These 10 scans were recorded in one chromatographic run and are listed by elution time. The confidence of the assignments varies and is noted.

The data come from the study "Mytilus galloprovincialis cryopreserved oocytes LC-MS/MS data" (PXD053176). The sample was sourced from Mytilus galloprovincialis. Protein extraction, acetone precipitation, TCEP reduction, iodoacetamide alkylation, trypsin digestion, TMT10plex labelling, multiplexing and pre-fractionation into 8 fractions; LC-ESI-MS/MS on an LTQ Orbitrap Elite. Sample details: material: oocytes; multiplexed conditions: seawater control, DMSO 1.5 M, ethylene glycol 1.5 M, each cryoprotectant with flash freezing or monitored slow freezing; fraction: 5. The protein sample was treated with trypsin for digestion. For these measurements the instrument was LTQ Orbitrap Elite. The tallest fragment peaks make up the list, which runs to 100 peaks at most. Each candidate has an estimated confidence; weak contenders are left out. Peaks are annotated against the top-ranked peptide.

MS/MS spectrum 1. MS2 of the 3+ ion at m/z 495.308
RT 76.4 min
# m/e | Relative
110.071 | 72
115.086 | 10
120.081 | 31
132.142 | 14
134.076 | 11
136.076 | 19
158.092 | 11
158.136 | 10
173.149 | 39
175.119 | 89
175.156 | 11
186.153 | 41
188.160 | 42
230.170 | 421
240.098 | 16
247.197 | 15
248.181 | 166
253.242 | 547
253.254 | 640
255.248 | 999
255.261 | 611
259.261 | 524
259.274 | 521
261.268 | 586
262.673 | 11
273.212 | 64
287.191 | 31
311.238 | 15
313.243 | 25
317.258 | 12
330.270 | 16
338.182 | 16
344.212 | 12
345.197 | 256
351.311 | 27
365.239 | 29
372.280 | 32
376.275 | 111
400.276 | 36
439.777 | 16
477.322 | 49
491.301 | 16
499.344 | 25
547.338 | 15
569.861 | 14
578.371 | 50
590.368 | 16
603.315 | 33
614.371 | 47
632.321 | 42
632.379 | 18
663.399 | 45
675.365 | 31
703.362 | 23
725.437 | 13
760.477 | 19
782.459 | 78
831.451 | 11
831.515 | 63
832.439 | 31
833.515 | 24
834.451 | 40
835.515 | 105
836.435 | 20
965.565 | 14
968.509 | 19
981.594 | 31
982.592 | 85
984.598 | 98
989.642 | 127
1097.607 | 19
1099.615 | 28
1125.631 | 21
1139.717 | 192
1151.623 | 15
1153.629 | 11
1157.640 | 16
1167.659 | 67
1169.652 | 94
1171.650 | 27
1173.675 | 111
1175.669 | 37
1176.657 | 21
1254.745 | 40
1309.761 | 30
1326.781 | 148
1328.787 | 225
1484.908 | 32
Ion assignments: [(120.081, "immonium F"), (230.170, "tag ion"), (345.197, "b1"), (376.275, "y1"), (477.322, "y2"), (578.371, "y3"), (725.437, "y4"), (782.459, "y5"), (1139.717, "y6")]
Peptide call: (tmt)-N(deam)K(tmt)GFTTK(tmt) (confidence 0.90)
Elemental formula: C59[13C]12H117N12[15N]3O18
Precursor neutral mass: 1482.902 Da

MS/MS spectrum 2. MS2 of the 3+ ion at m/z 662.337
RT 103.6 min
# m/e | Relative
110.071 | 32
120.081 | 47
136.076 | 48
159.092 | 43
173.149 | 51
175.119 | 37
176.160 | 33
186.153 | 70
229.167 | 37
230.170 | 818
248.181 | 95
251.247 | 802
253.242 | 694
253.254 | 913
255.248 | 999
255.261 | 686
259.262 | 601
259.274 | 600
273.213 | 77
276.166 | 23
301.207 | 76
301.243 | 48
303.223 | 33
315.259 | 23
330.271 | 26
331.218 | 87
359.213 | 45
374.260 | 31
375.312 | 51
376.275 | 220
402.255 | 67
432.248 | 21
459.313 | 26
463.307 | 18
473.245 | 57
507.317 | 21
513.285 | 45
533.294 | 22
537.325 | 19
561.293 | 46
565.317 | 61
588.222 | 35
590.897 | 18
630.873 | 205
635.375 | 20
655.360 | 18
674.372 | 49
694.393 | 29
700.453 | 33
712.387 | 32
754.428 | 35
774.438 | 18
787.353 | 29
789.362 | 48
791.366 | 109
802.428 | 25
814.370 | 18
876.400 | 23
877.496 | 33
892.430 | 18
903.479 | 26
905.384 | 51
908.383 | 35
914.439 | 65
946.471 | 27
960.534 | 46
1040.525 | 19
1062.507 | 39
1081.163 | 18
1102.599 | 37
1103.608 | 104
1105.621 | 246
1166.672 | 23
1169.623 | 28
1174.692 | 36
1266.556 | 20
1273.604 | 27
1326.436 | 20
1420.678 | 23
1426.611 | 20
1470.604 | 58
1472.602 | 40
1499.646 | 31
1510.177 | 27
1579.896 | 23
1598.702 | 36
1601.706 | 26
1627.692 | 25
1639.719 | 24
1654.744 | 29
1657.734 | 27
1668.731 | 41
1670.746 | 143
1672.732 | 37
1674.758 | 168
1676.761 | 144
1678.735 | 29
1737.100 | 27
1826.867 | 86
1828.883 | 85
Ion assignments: [(120.081, "immonium F"), (136.076, "immonium Y"), (230.170, "tag ion"), (303.223, "a1"), (331.218, "b1"), (374.260, "a2"), (376.275, "y1"), (402.255, "b2"), (463.307, "y2"), (537.325, "a3"), (565.317, "b3"), (694.393, "y5"), (712.387, "b4"), (1062.507, "b7"), (1420.678, "y11")]
Peptide call: (tmt)-TAYFNVDTQGSSSK(tmt) plus a sodium ion in place of a proton (+21.982 Da), site not determined (confidence 0.40)
Precursor neutral mass: 1983.989 Da

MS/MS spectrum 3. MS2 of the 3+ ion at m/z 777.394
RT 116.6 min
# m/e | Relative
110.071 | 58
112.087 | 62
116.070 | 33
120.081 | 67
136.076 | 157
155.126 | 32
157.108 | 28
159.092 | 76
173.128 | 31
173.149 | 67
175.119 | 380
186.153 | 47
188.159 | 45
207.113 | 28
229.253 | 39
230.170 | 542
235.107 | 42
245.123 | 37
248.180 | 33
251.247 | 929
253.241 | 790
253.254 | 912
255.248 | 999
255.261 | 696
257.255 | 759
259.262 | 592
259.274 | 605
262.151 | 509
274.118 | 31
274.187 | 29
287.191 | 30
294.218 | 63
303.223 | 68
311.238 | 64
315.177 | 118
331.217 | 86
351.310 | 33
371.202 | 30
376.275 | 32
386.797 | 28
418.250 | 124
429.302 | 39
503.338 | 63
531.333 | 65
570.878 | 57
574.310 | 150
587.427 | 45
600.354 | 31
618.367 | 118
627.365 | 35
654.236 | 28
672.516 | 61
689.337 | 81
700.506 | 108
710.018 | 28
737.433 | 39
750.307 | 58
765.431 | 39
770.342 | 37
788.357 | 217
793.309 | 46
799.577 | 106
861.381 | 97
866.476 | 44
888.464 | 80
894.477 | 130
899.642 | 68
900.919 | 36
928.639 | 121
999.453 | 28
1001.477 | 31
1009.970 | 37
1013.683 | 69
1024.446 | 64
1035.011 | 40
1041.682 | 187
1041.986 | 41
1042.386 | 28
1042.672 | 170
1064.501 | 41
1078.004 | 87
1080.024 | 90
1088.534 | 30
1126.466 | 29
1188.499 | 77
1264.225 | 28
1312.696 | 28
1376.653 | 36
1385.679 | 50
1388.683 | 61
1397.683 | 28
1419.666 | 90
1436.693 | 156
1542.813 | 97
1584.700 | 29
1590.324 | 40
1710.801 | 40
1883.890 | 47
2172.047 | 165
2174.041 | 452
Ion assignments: [(112.087, "immonium R-NH3"), (120.081, "immonium F"), (136.076, "immonium Y"), (157.108, "y1-H2O"), (175.119, "y1"), (230.170, "tag ion"), (245.123, "y2-NH3"), (262.151, "y2"), (303.223, "a1"), (331.217, "b1"), (418.250, "b2"), (503.338, "a3"), (531.333, "b3"), (600.354, "b4-H2O"), (618.367, "b4"), (765.431, "b5"), (770.342, "y6-H2O"), (788.357, "y6"), (866.476, "a6"), (894.477, "b6"), (1035.011, "b14²⁺"), (1419.666, "y10-NH3"), (1436.693, "y10"), (1542.813, "b10")]
Peptide call: (tmt)-TSISFEPGK(tmt)DYSFESR with a sodium ion in place of a proton (+21.982 Da); the site is not settled (confidence 0.90)
Precursor neutral mass: 2329.160 Da

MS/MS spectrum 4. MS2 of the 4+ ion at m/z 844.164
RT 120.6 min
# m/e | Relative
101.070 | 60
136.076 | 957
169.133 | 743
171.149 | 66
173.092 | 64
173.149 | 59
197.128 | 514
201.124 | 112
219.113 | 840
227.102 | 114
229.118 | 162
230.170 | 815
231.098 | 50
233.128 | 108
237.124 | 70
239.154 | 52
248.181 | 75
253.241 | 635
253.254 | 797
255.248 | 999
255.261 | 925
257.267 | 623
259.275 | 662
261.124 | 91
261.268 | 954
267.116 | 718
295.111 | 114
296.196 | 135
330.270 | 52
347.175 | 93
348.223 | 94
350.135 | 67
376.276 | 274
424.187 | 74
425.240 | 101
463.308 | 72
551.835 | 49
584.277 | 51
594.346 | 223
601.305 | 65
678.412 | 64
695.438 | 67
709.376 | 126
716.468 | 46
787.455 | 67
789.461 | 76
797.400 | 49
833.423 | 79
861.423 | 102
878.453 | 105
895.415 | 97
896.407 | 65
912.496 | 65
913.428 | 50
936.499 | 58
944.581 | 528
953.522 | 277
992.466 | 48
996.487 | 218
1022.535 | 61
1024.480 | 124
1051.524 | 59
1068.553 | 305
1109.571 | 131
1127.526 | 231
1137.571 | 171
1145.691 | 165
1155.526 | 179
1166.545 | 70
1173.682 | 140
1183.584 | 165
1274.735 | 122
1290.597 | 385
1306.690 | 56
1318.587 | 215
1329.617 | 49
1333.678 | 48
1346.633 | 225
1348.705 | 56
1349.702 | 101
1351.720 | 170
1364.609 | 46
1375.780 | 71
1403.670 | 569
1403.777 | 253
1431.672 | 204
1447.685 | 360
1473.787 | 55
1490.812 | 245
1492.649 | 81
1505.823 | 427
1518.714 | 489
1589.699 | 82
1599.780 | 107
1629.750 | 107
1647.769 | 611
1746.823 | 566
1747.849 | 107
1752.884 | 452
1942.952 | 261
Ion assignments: [(101.070, "immonium Q"), (136.076, "immonium Y"), (230.170, "tag ion"), (267.116, "a2"), (295.111, "b2"), (296.196, "internal-PVV"), (348.223, "y3²⁺"), (376.276, "y1"), (424.187, "internal-PYY"), (425.240, "internal-PVVE"), (678.412, "y3-NH3"), (695.438, "y3"), (895.415, "b7"), (936.499, "y5-NH3"), (953.522, "y5"), (992.466, "b8"), (1051.524, "y6-NH3"), (1068.553, "y6"), (1127.526, "a9"), (1155.526, "b9"), (1166.545, "y7-NH3"), (1183.584, "y7"), (1290.597, "a10"), (1318.587, "b10"), (1329.617, "y8-NH3"), (1346.633, "y8"), (1403.670, "a11"), (1431.672, "b11"), (1447.685, "y9"), (1518.714, "y10"), (1629.750, "y11-H2O"), (1647.769, "y11"), (1746.823, "y12"), (1942.952, "y14")]
Peptide call: YMSTQQRPYYLPVVEATYDDEEYRK(tmt) (confidence 0.99)
Elemental formula: C149[13C]4H226N35[15N]O48S
Precursor neutral mass: 3372.627 Da

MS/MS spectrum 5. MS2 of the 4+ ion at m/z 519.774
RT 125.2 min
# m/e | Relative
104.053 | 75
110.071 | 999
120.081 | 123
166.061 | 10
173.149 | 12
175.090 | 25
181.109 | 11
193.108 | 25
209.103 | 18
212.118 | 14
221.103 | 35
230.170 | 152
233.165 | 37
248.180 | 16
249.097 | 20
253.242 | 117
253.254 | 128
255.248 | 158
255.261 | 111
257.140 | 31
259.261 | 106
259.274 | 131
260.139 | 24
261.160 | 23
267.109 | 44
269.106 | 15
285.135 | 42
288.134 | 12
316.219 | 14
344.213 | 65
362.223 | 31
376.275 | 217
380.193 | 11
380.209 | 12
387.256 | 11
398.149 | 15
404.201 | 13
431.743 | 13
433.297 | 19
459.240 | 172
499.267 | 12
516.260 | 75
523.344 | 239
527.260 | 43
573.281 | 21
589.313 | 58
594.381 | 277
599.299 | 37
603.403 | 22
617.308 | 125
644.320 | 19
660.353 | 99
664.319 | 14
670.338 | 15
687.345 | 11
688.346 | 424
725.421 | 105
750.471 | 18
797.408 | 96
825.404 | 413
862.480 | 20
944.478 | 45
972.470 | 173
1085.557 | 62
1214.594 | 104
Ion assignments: [(104.053, "immonium M"), (110.071, "immonium H"), (120.081, "immonium F"), (181.109, "internal-AH-CO"), (209.103, "internal-AH"), (230.170, "tag ion"), (233.165, "internal-FL-CO"), (249.097, "internal-EH-H2O"), (257.140, "internal-HF-CO"), (261.160, "internal-FL"), (267.109, "internal-EH"), (269.106, "internal-HM"), (285.135, "internal-HF"), (316.219, "a1"), (344.213, "b1"), (376.275, "y1"), (380.193, "internal-LEH"), (398.149, "internal-EHM"), (404.201, "b6-H2O²⁺"), (431.743, "y5²⁺"), (459.240, "b2"), (516.260, "b3"), (523.344, "y2"), (527.260, "internal-HFLE"), (589.313, "a4"), (594.381, "y3"), (599.299, "b4-H2O"), (617.308, "b4"), (660.353, "a5"), (670.338, "b5-H2O"), (688.346, "b5"), (725.421, "y4"), (797.408, "a6"), (825.404, "b6"), (862.480, "y5"), (944.478, "a7"), (972.470, "b7"), (1085.557, "b8"), (1214.594, "b9")]
Peptide call: (tmt)-NN(deam)GTAHFLEHMAFK(tmt) (confidence 0.99)
Elemental formula: C88[13C]8H144N22[15N]2O25S
Precursor neutral mass: 2075.067 Da

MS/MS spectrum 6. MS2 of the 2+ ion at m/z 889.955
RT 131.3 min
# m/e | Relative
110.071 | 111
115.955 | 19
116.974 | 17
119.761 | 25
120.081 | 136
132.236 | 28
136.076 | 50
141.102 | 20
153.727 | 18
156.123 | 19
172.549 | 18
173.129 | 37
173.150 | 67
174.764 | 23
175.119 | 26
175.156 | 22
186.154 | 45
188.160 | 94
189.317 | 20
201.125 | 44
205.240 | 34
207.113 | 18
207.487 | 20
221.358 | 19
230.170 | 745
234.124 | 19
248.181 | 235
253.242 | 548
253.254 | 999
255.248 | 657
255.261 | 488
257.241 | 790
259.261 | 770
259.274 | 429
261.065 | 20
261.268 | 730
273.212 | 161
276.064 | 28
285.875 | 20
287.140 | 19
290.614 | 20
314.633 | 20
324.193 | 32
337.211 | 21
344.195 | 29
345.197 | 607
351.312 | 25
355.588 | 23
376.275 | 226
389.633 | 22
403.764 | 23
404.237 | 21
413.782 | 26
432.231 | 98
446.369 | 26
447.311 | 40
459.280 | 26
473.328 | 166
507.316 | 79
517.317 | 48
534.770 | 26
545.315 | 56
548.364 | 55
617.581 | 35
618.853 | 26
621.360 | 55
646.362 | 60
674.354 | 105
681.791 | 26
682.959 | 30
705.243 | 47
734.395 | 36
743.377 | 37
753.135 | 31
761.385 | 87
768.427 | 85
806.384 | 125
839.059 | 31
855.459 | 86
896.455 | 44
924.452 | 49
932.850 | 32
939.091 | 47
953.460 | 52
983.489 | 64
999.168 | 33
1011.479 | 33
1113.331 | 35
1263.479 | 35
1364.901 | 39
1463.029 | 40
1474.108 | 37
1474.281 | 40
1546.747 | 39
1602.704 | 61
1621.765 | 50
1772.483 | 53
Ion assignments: [(120.081, "immonium F"), (136.076, "immonium Y"), (230.170, "tag ion"), (345.197, "b1"), (376.275, "y1"), (404.237, "a2"), (432.231, "b2"), (507.316, "y2"), (517.317, "a3"), (545.315, "b3"), (621.360, "y3"), (646.362, "a4"), (674.354, "b4"), (743.377, "b5-H2O"), (761.385, "b5"), (768.427, "y4"), (855.459, "y5"), (896.455, "a6"), (924.452, "b6"), (983.489, "a7"), (1011.479, "b7")]
Peptide call: (tmt)-N(deam)SLESYSFNMK(tmt) (confidence 0.99)
Elemental formula: C73[13C]8H125N15[15N]2O25S
Precursor neutral mass: 1777.895 Da

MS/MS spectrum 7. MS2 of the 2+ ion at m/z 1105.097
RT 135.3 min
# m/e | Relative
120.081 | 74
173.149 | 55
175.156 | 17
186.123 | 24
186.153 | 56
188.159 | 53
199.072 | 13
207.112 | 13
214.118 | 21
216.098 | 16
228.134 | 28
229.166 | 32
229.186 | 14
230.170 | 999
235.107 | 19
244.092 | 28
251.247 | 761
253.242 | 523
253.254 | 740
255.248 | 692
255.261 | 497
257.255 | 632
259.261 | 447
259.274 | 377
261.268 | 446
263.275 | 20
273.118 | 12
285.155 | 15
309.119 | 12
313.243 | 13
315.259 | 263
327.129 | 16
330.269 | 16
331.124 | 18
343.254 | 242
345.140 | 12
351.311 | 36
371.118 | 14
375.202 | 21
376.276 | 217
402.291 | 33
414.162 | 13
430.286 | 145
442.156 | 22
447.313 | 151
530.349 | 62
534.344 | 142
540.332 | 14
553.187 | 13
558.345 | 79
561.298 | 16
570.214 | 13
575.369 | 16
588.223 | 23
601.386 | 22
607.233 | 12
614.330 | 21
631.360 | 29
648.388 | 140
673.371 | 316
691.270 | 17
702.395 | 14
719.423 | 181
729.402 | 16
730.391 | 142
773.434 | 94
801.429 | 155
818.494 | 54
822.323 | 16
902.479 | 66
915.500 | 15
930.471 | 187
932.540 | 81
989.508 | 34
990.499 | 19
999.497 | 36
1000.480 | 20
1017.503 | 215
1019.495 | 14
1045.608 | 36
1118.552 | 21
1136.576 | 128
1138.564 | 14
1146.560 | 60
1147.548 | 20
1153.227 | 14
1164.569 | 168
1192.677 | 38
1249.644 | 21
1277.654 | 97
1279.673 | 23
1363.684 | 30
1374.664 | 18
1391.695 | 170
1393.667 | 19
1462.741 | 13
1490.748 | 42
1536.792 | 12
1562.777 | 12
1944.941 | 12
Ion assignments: [(120.081, "immonium F"), (230.170, "tag ion"), (244.092, "internal-N(deam)GA"), (273.118, "internal-ANS"), (285.155, "internal-NVA"), (315.259, "a1"), (331.124, "internal-SQN(deam)"), (343.254, "b1"), (345.140, "internal-GAES"), (375.202, "internal-FIN"), (376.276, "y1"), (402.291, "a2"), (430.286, "b2"), (447.313, "y2"), (530.349, "a3"), (534.344, "y3"), (540.332, "b3-H2O"), (558.345, "b3"), (631.360, "y4-NH3"), (648.388, "y4"), (673.371, "b4"), (702.395, "y5-NH3"), (719.423, "y5"), (730.391, "b5"), (773.434, "a6"), (801.429, "b6"), (818.494, "y6"), (902.479, "a7"), (915.500, "y7-NH3"), (930.471, "b7"), (932.540, "y7"), (989.508, "a8"), (999.497, "b8-H2O"), (1000.480, "b8-NH3"), (1017.503, "b8"), (1136.576, "a9"), (1146.560, "b9-H2O"), (1147.548, "b9-NH3"), (1164.569, "b9"), (1192.677, "y9"), (1277.654, "b10"), (1374.664, "b11-NH3"), (1391.695, "b11")]
Peptide call: (tmt)-ISQN(deam)GAESFINVANSAK(tmt) (confidence 0.99)
Elemental formula: C90[13C]8H159N23[15N]2O32
Precursor neutral mass: 2208.179 Da

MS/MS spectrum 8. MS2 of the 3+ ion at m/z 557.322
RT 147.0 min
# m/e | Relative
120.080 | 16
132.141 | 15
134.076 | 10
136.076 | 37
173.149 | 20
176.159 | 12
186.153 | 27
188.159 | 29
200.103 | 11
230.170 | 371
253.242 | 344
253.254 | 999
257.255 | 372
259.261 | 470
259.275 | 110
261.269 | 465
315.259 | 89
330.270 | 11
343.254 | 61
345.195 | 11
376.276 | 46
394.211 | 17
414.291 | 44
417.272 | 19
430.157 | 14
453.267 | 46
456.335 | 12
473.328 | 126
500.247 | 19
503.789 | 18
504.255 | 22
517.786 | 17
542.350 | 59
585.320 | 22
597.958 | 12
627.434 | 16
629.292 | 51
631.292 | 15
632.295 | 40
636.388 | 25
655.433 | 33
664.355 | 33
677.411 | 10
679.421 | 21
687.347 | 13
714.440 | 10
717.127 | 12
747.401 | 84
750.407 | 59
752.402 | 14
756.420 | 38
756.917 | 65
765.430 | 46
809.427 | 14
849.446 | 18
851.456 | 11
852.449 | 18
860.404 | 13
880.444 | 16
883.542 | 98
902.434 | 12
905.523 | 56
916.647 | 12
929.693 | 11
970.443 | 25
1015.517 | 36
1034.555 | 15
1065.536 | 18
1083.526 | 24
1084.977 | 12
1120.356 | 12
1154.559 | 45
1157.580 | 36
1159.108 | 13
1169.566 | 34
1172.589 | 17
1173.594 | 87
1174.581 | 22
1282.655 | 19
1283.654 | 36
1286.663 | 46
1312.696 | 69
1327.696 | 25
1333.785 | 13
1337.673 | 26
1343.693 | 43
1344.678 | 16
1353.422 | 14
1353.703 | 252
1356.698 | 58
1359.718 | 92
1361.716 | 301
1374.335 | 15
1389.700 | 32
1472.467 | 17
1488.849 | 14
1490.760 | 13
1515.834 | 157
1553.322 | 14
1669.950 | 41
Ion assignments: [(136.076, "immonium Y"), (230.170, "tag ion"), (315.259, "a1"), (343.254, "b1"), (376.276, "y1"), (414.291, "b2"), (473.328, "y2"), (542.350, "b3"), (627.434, "a4"), (636.388, "y3"), (655.433, "b4"), (664.355, "y9²⁺"), (765.430, "y4"), (902.434, "y5"), (905.523, "b6"), (1015.517, "y6"), (1034.555, "b7"), (1327.696, "y9"), (1669.950, "p")]
Peptide call: (tmt)-IAQLLDEYPK(tmt) plus a sodium ion in place of a proton (+21.982 Da), site not determined (confidence 0.40)
Precursor neutral mass: 1668.944 Da

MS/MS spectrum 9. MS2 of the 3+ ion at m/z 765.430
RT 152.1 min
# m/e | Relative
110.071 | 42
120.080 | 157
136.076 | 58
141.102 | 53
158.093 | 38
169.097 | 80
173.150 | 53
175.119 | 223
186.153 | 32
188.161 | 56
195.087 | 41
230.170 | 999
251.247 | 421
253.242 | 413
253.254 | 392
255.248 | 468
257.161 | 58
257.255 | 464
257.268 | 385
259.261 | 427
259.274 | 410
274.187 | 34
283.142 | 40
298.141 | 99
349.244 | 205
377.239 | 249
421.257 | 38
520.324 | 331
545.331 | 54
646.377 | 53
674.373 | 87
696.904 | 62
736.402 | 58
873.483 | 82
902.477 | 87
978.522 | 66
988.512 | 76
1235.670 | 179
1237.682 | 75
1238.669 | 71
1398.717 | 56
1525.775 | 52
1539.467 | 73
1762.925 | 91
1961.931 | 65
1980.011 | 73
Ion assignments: [(120.080, "immonium F"), (158.093, "y1-NH3"), (175.119, "y1"), (230.170, "tag ion"), (257.161, "y2-NH3"), (274.187, "y2"), (298.141, "internal-PAE"), (349.244, "a1"), (377.239, "b1"), (421.257, "y3"), (520.324, "y4"), (545.331, "b3"), (646.377, "a4"), (674.373, "b4"), (696.904, "y10²⁺"), (736.402, "y6"), (902.477, "b6"), (978.522, "y8")]
Peptide call: (tmt)-FPAELN(deam)GK(tmt)LETDVFVR (confidence 0.90)
Elemental formula: C100[13C]8H170N22[15N]2O30
Precursor neutral mass: 2293.268 Da

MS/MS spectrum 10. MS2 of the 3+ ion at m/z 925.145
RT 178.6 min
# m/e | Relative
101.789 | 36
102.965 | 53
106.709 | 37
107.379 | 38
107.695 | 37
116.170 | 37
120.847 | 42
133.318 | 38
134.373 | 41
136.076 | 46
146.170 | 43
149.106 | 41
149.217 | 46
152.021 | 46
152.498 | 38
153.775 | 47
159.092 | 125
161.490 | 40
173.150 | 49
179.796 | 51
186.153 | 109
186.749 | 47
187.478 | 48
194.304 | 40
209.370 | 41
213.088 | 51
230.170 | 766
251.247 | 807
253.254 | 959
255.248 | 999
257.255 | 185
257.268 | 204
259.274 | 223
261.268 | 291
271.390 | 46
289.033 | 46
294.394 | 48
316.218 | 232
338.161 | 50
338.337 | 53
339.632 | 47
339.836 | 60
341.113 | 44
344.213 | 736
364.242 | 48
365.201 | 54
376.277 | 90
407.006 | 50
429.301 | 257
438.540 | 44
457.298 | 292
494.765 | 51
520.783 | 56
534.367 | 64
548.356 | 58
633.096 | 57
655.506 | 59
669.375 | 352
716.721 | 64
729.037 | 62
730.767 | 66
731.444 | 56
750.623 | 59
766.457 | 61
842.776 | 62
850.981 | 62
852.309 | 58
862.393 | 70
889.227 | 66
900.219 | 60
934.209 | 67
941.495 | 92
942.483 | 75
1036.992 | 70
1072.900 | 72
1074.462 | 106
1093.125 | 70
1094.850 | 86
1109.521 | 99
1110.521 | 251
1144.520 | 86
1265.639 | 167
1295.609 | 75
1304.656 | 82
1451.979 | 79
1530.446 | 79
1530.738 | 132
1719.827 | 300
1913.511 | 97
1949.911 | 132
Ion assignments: [(136.076, "immonium Y"), (159.092, "immonium W"), (230.170, "tag ion"), (316.218, "a1"), (344.213, "b1"), (376.277, "y1"), (429.301, "a2"), (457.298, "b2"), (520.783, "y6-NH3²⁺"), (669.375, "b4"), (766.457, "y4"), (941.495, "b7"), (1110.521, "y16²⁺"), (1530.738, "b12"), (1719.827, "y11")]
Peptide call: (tmt)-NLPDSANLPEIDWQYYINK(tmt) with a sodium ion in place of a proton (+21.982 Da); the site is not settled (confidence 0.90)
Precursor neutral mass: 2772.413 Da